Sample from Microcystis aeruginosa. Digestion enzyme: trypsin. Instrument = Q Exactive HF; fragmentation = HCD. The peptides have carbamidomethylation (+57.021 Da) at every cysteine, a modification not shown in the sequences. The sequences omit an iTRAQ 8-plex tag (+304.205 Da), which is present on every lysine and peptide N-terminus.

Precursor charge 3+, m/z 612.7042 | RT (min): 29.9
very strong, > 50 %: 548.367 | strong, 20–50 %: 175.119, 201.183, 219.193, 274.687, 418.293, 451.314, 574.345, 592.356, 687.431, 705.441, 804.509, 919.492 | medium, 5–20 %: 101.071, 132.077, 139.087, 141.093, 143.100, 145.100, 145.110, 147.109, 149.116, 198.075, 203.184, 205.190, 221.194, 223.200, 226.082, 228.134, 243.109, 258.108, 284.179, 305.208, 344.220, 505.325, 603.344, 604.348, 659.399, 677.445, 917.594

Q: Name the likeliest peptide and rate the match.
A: LSSIVLNQEPK, 0.99

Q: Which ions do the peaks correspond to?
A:
ion	m/z
y1	451.314
y2	548.367
y2(2+)	274.687
b1	418.293
b2	505.325
b3	592.356
b4	705.441
b5	804.509
b6	917.594
y3-H2O	659.399
b3-H2O	574.345
b4-H2O	687.431
a4	677.445
int LN	228.134
int NQ	243.109
int QE	258.108
immonium Q	101.071
cleaved tag	305.208